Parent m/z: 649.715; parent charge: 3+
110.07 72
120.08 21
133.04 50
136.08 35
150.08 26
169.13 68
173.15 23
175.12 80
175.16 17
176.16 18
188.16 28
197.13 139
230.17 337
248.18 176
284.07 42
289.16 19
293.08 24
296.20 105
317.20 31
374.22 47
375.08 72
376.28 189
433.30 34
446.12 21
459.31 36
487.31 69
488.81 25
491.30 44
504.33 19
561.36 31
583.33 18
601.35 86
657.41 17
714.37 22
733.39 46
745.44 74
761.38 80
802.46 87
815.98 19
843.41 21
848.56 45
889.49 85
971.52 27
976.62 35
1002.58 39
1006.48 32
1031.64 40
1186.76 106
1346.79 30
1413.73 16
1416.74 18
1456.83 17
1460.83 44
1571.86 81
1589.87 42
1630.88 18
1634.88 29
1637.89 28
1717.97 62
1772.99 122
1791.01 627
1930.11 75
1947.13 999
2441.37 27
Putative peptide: [TMT6plex]-SGINC[Carbamidomethyl]PIQK[TMT6plex]DK[TMT6plex]
Probability: 99%
Chemical formula: C76[13C]12H150N19[15N]3O24S | Calculated mass: 1946.1228 Da | Matched intensity: 49% | Protein match: NPC intracellular cholesterol transporter 2 (NPC2, P61916) | Protein's organism: Homo sapiens | Observed mass: 1946.123 Da | Residues whose order the peaks leave open: P6-I7
Marked peaks: imm C(cam) = 133.04, tag ion = 230.17, b1 = 317.20, b2 = 374.22, y1 = 376.28, a3 = 459.31, b3 = 487.31, y4++ = 488.81, y2 = 491.30, b4 = 601.35, a5 = 733.39, b5 = 761.38, y10++ = 815.98, y3 = 848.56, b7 = 971.52, y4 = 976.62, y6 = 1186.76, y7 = 1346.79, b9 = 1456.83, y8 = 1460.83, b10 = 1571.86, p = 1947.13

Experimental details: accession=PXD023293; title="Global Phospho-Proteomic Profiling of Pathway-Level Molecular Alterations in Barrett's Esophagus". The sample was prepared from Homo sapiens. The peptides result from digestion with trypsin. MS/MS acquired on Q Exactive HF-X. The software merged each recognised isotope cluster into one peak at charge 1.